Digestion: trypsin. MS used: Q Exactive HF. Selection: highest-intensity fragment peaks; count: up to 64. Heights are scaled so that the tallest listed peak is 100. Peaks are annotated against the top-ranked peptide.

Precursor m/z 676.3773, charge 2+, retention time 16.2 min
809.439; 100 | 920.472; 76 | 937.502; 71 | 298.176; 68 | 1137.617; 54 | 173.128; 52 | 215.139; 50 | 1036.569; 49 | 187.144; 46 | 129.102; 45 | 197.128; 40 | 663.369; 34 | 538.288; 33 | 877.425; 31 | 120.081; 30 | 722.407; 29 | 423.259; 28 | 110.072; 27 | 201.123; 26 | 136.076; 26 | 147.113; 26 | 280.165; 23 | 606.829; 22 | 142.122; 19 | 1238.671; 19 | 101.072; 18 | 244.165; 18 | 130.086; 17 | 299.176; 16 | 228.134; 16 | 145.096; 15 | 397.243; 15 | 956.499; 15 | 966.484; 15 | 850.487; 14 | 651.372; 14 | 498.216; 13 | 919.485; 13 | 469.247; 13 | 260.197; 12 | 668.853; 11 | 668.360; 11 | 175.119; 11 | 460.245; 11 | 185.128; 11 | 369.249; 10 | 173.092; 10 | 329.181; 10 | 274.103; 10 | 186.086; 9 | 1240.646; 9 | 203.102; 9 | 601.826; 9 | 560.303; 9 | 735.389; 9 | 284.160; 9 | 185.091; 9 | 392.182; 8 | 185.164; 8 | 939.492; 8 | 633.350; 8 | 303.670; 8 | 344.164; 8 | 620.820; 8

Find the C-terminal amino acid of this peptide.
Lysine, written K.

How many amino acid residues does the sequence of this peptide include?
Peptide length = 12 residues.

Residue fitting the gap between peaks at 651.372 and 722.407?
The residue matching the gap of 71.035 is alanine (A), residue mass 71.037.

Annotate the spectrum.
* 101.072 = immonium Q
* 129.102 = y1-H2O
* 130.086 = y1-NH3
* 136.076 = immonium Y
* 147.113 = y1
* 173.128 = internal-TV-CO
* 185.091 = internal-TT-H2O
* 185.128 = internal-AI
* 187.144 = a2
* 197.128 = b2-H2O
* 201.123 = internal-TV
* 203.102 = internal-TT
* 215.139 = b2
* 228.134 = internal-VQ
* 260.197 = y2
* 298.176 = b3-H2O
* 329.181 = internal-TVQ
* 392.182 = internal-IDY
* 397.243 = b4-H2O
* 423.259 = y3
* 460.245 = y8-H2O 2+
* 469.247 = y8 2+
* 538.288 = y4
* 560.303 = y10-H2O 2+
* 651.372 = y5
* 722.407 = y6
* 809.439 = y7
* 919.485 = y8-H2O
* 920.472 = y8-NH3
* 937.502 = y8
* 1036.569 = y9
* 1137.617 = y10
* 1238.671 = y11

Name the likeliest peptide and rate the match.
ITTVQSAIDYIK
Estimated confidence: high

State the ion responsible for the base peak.
m/z: 809.439 | Ion: y7 | Description: the last 7 residues (SAIDYIK), charge 1+

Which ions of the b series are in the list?
b2.

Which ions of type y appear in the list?
y1, y2, y3, y4, y5, y6, y7, y8, y9, y10 and y11.